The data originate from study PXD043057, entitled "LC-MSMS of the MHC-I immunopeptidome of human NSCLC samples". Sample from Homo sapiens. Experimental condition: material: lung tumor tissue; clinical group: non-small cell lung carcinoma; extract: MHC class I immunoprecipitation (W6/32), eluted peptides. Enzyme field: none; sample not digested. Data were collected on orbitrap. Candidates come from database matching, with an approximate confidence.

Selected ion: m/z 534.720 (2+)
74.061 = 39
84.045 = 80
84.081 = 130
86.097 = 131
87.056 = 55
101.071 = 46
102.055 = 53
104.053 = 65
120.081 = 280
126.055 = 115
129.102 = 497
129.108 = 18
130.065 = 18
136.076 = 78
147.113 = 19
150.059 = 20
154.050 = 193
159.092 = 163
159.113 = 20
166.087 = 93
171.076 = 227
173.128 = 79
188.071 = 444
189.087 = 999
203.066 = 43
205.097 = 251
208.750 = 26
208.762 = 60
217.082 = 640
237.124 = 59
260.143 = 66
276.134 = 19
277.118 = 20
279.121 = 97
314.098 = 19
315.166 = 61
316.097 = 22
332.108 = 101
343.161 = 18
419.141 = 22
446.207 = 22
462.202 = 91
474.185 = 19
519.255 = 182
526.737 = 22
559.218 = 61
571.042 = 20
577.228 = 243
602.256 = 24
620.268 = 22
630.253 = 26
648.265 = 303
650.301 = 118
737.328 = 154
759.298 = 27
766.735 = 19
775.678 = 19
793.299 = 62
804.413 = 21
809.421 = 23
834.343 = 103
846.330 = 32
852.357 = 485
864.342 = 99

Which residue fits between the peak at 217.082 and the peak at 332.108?
A residue mass of 115.027, that of aspartate (D), matches the observed gap of 115.026.

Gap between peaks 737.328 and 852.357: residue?
The gap comes to 115.029. The residue that fits is aspartate (D), residue mass 115.027.

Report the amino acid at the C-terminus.
Residue: tryptophan (W).

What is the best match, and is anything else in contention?
  SEDSMKDAW: almost certain, 99%

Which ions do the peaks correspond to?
[(189.09, "a2"), (217.08, "b2"), (852.36, "y7"), (205.10, "y1"), (519.26, "y4"), (159.09, "imm(W)"), (737.33, "y6"), (84.08, "imm(K-NH3)"), (650.30, "y5"), (834.34, "y7-H2O"), (332.11, "b3"), (864.34, "b8"), (462.20, "int DSMK"), (84.05, "imm(E-H2O)"), (260.14, "int MK"), (104.05, "imm(M)"), (793.30, "b7"), (315.17, "int KDA"), (102.06, "imm(E)"), (203.07, "int DS"), (846.33, "b8-H2O"), (419.14, "b4"), (446.21, "int MKDA"), (276.13, "y2"), (314.10, "b3-H2O")]

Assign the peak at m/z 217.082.
For m/z 217.082, the assignment is b2: the first 2 residues (SE), charge 1+.